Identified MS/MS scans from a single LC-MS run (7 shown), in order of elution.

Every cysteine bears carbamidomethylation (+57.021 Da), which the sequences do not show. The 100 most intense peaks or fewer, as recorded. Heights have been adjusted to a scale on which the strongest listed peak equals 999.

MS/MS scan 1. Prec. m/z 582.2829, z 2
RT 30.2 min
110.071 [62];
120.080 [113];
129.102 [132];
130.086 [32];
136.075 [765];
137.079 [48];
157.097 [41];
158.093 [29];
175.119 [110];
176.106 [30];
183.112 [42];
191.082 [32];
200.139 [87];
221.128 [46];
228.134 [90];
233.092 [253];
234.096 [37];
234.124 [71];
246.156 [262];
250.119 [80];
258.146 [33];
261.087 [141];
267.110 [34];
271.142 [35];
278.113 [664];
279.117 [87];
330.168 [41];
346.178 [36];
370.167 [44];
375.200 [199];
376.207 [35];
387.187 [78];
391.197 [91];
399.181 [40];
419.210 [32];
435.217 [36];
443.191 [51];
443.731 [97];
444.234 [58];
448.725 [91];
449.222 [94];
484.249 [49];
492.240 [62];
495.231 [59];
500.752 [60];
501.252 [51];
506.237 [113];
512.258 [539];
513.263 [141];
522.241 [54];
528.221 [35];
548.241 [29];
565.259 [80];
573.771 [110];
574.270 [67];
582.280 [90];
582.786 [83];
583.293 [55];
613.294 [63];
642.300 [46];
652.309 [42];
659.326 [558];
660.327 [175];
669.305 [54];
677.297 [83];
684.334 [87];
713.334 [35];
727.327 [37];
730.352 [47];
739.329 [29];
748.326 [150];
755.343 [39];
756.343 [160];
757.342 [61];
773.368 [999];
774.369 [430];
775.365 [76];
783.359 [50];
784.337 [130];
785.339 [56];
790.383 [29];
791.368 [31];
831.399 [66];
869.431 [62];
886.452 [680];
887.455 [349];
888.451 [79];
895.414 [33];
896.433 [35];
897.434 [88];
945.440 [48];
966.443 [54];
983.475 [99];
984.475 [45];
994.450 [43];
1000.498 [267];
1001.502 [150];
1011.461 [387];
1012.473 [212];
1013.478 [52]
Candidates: {"YNLNFHEAR": "99%"}
Calculated monoisotopic mass: 1162.5520 Da | Error: -0.6 ppm | Order not fixed by the main ion series: none
Marked peaks:
- 110.071: imm. H
- 120.080: imm. F
- 136.075: imm. Y
- 137.079: imm. Y iso1
- 158.093: y1-NH3
- 175.119: y1
- 200.139: internal NL-CO
- 228.134: internal NL
- 246.156: y2
- 250.119: a2
- 261.087: b2-NH3
- 267.110: internal HE
- 278.113: b2
- 279.117: b2 iso1
- 330.168: y5++
- 375.200: y3
- 376.207: y3 iso1
- 387.187: y6++
- 391.197: b3
- 435.217: y7-NH3++
- 443.731: y7++
- 444.234: y7++ iso1
- 492.240: y8-NH3++
- 495.231: b8++
- 500.752: y8++
- 501.252: y8++ iso1
- 512.258: y4
- 513.263: y4 iso1
- 528.221: internal NFHE
- 573.771: precursor-NH3++
- 574.270: precursor-NH3++ iso1
- 582.280: precursor++
- 582.786: precursor++ iso1
- 583.293: precursor++ iso2
- 642.300: y5-NH3
- 652.309: b5
- 659.326: y5
- 660.327: y5 iso1
- 756.343: y6-NH3
- 757.342: y6-NH3 iso1
- 773.368: y6
- 774.369: y6 iso1
- 869.431: y7-NH3
- 886.452: y7
- 887.455: y7 iso1
- 888.451: y7 iso2
- 983.475: y8-NH3
- 984.475: y8-NH3 iso1
- 1000.498: y8
- 1001.502: y8 iso1

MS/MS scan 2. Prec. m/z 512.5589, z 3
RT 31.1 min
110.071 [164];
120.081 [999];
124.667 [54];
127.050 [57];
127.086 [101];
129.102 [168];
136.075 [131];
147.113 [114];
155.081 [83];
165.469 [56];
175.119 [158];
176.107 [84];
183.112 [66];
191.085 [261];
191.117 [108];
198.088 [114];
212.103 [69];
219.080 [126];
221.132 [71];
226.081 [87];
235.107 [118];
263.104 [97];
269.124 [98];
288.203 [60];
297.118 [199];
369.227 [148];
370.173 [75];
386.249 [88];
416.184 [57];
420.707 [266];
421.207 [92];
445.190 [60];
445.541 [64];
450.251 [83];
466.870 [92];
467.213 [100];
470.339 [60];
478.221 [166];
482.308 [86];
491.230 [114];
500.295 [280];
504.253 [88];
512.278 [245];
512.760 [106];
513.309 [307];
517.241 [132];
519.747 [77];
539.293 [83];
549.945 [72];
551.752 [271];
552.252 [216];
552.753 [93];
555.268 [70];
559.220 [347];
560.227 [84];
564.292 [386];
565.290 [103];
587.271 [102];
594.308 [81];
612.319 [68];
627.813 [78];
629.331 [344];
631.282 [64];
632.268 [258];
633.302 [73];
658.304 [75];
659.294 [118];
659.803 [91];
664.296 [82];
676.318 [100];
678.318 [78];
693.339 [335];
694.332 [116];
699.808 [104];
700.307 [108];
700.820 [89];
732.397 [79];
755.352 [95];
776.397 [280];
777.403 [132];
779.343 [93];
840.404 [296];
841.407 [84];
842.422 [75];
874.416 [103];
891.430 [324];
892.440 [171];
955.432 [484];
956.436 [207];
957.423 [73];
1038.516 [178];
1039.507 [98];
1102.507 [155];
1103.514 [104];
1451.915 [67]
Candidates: {"M(+15.99)AGSAFDFENM(+15.99)KR": "99%"}
Calculated monoisotopic mass: 1534.6544 Da | Error: +0.3 ppm | Order not fixed by the main ion series: M1-A2, G3-S4, M11-K12
Marked peaks:
- 120.081: imm. F
- 155.081: b2-CH4SO
- 175.119: y1
- 191.085: a2
- 212.103: b3-CH4SO
- 219.080: b2
- 370.173: b5-CH4SO
- 386.249: y3-CH4SO
- 420.707: y6++
- 421.207: y6++ iso1
- 450.251: y3
- 478.221: y7++
- 491.230: precursor-CH4SO+++
- 500.295: y4-CH4SO
- 517.241: b6-CH4SO
- 551.752: y8++
- 552.252: y8++ iso1
- 552.753: y8++ iso2
- 564.292: y4
- 587.271: y9++
- 632.268: b7-CH4SO
- 659.294: y11++
- 676.318: y5-NH3
- 693.339: y5
- 840.404: y6
- 841.407: y6 iso1
- 891.430: y7-CH4SO
- 892.440: y7-CH4SO iso1
- 955.432: y7
- 956.436: y7 iso1
- 1102.507: y8
- 1103.514: y8 iso1

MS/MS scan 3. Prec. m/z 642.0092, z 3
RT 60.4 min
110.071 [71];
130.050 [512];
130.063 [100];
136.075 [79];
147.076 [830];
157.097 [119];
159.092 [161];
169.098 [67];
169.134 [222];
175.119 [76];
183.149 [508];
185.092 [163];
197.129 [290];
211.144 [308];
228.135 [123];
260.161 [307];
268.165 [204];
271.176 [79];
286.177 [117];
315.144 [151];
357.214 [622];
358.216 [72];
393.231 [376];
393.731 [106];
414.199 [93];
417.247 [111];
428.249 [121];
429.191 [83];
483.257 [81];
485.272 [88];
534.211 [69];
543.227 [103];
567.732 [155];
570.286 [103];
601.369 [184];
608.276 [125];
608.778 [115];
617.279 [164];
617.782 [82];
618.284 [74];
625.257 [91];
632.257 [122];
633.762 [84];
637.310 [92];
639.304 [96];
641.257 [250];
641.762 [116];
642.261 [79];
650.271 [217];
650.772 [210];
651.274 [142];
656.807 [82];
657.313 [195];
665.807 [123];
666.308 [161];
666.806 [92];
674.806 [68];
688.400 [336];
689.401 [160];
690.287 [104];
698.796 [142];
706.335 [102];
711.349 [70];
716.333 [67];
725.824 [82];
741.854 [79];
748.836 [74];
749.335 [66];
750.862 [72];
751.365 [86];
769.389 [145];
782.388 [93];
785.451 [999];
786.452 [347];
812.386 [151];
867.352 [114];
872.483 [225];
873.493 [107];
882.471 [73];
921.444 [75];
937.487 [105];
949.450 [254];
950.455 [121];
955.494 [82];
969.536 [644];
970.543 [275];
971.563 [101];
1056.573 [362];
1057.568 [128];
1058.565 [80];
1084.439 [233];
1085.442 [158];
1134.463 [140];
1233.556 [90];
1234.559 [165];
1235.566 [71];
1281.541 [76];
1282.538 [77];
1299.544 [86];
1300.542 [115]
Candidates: {"LGGAPTSQGVSPSPSAILER": "99%"}
Calculated monoisotopic mass: 1923.0062 Da | Error: -0.2 ppm | Order not fixed by the main ion series: L1-G3, A4-G9, A16-I17, L18-E19
Marked peaks:
- 175.119: y1
- 228.135: b3
- 393.231: y7++
- 393.731: y7++ iso1
- 414.199: internal PTSQ
- 417.247: y3
- 485.272: y9++
- 570.286: internal PTSQGV
- 601.369: y5
- 688.400: y6
- 689.401: y6 iso1
- 751.365: b9-H2O
- 769.389: b9
- 785.451: y7
- 786.452: y7 iso1
- 872.483: y8
- 873.493: y8 iso1
- 937.487: b11-H2O
- 955.494: b11
- 969.536: y9
- 970.543: y9 iso1
- 1056.573: y10
- 1057.568: y10 iso1
- 1058.565: y10 iso2

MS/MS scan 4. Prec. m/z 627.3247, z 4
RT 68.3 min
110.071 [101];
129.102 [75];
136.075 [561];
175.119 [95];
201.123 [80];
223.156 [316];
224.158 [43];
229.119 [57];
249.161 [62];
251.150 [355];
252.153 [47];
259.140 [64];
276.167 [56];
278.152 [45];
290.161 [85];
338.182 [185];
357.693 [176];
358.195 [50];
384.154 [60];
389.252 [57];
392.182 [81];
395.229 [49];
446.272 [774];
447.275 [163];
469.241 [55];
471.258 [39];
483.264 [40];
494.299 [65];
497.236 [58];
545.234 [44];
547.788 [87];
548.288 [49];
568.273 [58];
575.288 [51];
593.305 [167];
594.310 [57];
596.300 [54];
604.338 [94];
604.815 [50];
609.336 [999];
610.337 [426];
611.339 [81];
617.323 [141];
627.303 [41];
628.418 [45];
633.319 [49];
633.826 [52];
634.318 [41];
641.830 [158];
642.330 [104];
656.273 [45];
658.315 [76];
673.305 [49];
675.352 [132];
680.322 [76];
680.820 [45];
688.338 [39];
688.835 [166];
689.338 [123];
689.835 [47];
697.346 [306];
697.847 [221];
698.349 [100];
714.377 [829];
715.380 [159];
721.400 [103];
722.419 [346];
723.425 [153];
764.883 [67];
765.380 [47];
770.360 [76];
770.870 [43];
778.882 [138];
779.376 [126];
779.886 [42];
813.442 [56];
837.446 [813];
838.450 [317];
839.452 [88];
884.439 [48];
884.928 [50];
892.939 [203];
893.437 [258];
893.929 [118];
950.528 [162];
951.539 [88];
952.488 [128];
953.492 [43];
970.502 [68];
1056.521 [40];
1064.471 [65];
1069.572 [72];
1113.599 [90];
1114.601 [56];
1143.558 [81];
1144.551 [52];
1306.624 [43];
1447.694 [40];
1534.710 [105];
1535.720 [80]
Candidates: {"HISPSAKPFENGQYLDIYGITR": "99%"}
Calculated monoisotopic mass: 2505.2652 Da | Error: +1.8 ppm | Order not fixed by the main ion series: H1-I2, P4-A6, P8-F9
Marked peaks:
- 110.071: imm. H
- 136.075: imm. Y
- 175.119: y1
- 201.123: internal IS
- 223.156: a2
- 224.158: a2 iso1
- 229.119: internal LD
- 251.150: b2
- 252.153: b2 iso1
- 259.140: y2-NH3
- 276.167: y2
- 338.182: b3
- 389.252: y3
- 392.182: internal YLD
- 446.272: y4
- 447.275: y4 iso1
- 483.264: b9++
- 545.234: internal PFENG
- 547.788: b10++
- 548.288: b10++ iso1
- 575.288: b6-H2O
- 593.305: b6
- 594.310: b6 iso1
- 596.300: b11-NH3++
- 604.815: b11++
- 609.336: y5
- 610.337: y5 iso1
- 611.339: y5 iso2
- 633.319: b12++
- 633.826: b12++ iso1
- 688.338: b13-H2O++
- 688.835: b13-NH3++
- 689.338: b13-NH3++ iso1
- 689.835: b13-NH3++ iso2
- 697.346: b13++
- 697.847: b13++ iso1
- 698.349: b13++ iso2
- 721.400: b7
- 722.419: y6
- 723.425: y6 iso1
- 770.360: b14-NH3++
- 778.882: b14++
- 837.446: y7
- 838.450: y7 iso1
- 839.452: y7 iso2
- 884.439: y15-H2O++
- 884.928: y15-NH3++
- 892.939: b16++
- 893.437: y15++
- 950.528: y8
- 951.539: y8 iso1
- 1113.599: y9
- 1114.601: y9 iso1

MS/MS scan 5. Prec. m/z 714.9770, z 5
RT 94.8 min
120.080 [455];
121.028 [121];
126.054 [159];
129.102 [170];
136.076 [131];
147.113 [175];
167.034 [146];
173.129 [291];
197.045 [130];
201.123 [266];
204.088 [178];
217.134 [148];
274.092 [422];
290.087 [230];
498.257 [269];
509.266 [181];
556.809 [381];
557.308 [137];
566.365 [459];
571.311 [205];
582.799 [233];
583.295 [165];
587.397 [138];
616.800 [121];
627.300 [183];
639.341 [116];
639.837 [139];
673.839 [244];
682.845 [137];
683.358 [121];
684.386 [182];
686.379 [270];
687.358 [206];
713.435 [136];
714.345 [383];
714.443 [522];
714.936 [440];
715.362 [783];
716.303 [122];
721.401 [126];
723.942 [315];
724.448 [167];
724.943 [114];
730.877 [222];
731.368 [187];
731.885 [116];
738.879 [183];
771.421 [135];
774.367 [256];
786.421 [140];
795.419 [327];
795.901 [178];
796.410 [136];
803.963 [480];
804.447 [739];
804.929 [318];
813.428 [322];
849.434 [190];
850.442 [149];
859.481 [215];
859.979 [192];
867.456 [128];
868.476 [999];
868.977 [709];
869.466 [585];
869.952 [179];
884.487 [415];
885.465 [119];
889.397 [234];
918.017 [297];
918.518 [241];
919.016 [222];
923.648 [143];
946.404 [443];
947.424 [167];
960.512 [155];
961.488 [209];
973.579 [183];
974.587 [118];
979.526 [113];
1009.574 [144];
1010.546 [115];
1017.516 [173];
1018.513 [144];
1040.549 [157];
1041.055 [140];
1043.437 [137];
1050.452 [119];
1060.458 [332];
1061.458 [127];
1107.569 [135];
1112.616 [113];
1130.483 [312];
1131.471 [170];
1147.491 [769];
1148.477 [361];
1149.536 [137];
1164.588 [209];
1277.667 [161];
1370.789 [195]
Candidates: {"FPYGRPEFLGLSQDEVECSADHIARPILILK": "90%"}
Calculated monoisotopic mass: 3569.8341 Da | Error: +4.1 ppm | Order not fixed by the main ion series: F1-L9, Q13-E15, S19-D21, H22-I23, A24-L30
Marked peaks:
- 120.080: imm. F
- 129.102: y1-H2O
- 136.076: imm. Y
- 147.113: y1
- 217.134: a2
- 582.799: b10++
- 583.295: b10++ iso1
- 587.397: y10++
- 639.341: b11++
- 639.837: b11++ iso1
- 673.839: b12-H2O++
- 682.845: b12++
- 723.942: y13++
- 724.448: y13++ iso1
- 795.901: b14-NH3++
- 803.963: y14++
- 859.481: y15-H2O++
- 859.979: y15-H2O++ iso1
- 868.476: y15++
- 868.977: y15++ iso1
- 918.017: y16++
- 918.518: y16++ iso1
- 919.016: y16++ iso2
- 923.648: y8
- 1107.569: b9
- 1164.588: b10
- 1277.667: b11
Likely also present: VTEQLIEAISNGDFESYTK (3+), giving b2 201.123, y4 498.257, b5 571.311, y5 627.300, y6 774.367, y7 889.397, y9 1060.458, y10 1147.491

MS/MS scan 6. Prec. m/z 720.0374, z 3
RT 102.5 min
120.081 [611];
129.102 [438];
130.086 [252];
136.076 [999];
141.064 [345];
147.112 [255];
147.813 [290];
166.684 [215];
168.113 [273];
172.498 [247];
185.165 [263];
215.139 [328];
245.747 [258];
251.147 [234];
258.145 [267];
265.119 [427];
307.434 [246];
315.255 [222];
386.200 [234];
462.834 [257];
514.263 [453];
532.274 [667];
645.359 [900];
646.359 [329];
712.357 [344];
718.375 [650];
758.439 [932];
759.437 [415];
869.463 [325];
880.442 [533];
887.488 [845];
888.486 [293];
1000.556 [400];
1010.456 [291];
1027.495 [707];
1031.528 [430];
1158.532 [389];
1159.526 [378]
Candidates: {"LHSVCTLSEMLEILEQQK": "90%"}
Calculated monoisotopic mass: 2157.0810 Da | Error: +4.3 ppm | Order not fixed by the main ion series: L1-H2, S3-E9, E15-Q17
Marked peaks:
- 129.102: y1-H2O
- 130.086: y1-NH3
- 147.112: y1
- 215.139: internal TL
- 251.147: b2
- 258.145: y2-NH3
- 386.200: y3-NH3
- 514.263: y4-H2O
- 532.274: y4
- 645.359: y5
- 646.359: y5 iso1
- 758.439: y6
- 759.437: y6 iso1
- 869.463: y7-H2O
- 880.442: b8-H2O
- 887.488: y7
- 888.486: y7 iso1
- 1000.556: y8
- 1027.495: b9
- 1158.532: b10
- 1159.526: b10 iso1

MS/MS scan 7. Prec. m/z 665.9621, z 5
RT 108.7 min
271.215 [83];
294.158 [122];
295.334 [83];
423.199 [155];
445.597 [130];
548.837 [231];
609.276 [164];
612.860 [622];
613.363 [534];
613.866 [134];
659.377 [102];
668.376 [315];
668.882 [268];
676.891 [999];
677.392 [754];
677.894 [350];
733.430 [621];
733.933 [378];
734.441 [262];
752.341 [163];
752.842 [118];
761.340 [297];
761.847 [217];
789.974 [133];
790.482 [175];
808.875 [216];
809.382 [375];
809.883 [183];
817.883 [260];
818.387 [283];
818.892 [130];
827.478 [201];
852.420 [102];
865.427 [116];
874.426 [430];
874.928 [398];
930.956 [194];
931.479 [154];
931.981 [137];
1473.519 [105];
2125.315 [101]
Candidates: {"GHVEWPDFLSHESLLLLQQLRPQNSLLR": "90%"}
Calculated monoisotopic mass: 3324.7731 Da | Error: +0.3 ppm | Order not fixed by the main ion series: G1-V3, P6-S13, L20-R21, P22-R28
Marked peaks:
- 294.158: b3
- 423.199: b4
- 548.837: y9++
- 609.276: b5
- 612.860: y10++
- 613.363: y10++ iso1
- 613.866: y10++ iso2
- 668.376: y11-NH3++
- 668.882: y11-NH3++ iso1
- 676.891: y11++
- 677.392: y11++ iso1
- 677.894: y11++ iso2
- 733.430: y12++
- 733.933: y12++ iso1
- 734.441: y12++ iso2
- 752.341: b13-H2O++
- 752.842: b13-H2O++ iso1
- 761.340: b13++
- 761.847: b13++ iso1
- 789.974: y13++
- 790.482: y13++ iso1
- 808.875: b14-H2O++
- 809.382: b14-H2O++ iso1
- 809.883: b14-H2O++ iso2
- 817.883: b14++
- 818.387: b14++ iso1
- 818.892: b14++ iso2
- 827.478: y7
- 865.427: b15-H2O++
- 874.426: b15++
- 874.928: b15++ iso1
- 930.956: b16++

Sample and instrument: Taxon: Rattus norvegicus. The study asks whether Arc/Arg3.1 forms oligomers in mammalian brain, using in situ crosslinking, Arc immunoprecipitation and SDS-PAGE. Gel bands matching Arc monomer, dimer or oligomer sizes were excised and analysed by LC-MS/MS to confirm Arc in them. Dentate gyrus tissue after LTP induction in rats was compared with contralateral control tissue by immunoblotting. DSG-crosslinked tissue lysates immunoprecipitated (anti-Arc antibody or nanobody), SDS-PAGE, Coomassie-stained bands excised, in-gel trypsin digest; nanoLC C18 with Exploris 480, FAIMS (CV -45/-65 V), DDA. The peptides come from proteins digested with trypsin. For these measurements the instrument was Orbitrap Exploris 480 and fragmentation was done by HCD.